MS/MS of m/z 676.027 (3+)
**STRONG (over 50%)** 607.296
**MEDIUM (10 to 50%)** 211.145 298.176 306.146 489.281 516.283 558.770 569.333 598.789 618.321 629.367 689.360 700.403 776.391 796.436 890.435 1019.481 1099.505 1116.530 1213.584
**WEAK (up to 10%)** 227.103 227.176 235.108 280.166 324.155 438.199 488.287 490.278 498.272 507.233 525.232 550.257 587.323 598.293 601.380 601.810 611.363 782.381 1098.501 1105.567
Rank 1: IAPISFALPPENSAETVNR
Chance of being right: 0.99
Mods: none; Chemical formula: C90H144N24O29; Intensity explained: 80%; Bonds covered: 10 of 18; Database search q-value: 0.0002; Protein: Carboxylic ester hydrolase (LOC113509366, A0A6J1W7L5); Location: 398-416; Organism: Galleria mellonella; Observed mass: 2025.059 Da; Order taken from the database: I1-F6, T16-R19
Assigned peaks: 489.281: y4; 618.321: y5 +E; 689.360: y6 +A; 776.391: y7 +S; 890.435: y8 +N; 1019.481: y9 +E; 1116.530: y10 +P; 558.770: y10++; 1213.584: y11 +P; 607.296: y11++; 629.367: b6; 700.403: b7 +A; 1099.505: y10-NH3; 550.257: y10-NH3++; 598.293: y11-H2O++; 611.363: b6-H2O; 211.145: internal-PI; 227.103: internal-PE; 235.108: internal-SF; 280.166: internal-PIS-H2O; 298.176: internal-PIS; 306.146: internal-SFA; 324.155: internal-PPE; 438.199: internal-PPEN; 516.283: internal-PISFA; 525.232: internal-PPENS

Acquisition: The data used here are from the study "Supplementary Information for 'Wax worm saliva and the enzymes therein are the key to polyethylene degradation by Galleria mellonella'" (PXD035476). Sample organism: Galleria mellonella. The study asks whether wax worm (Galleria mellonella larva) saliva and its enzymes oxidize and depolymerize polyethylene. Saliva proteins were profiled by shotgun proteomics, and fractions from size exclusion and ion exchange chromatography were analysed to narrow down candidate oxidases. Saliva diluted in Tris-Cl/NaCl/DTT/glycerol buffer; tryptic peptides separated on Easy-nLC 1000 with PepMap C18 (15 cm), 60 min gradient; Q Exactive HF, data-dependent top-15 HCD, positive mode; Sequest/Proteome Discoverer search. Recorded for this sample: material: saliva; time: larva; medium: beeswax. The proteins had been digested by trypsin. Mass spectrometer used: Q Exactive HF.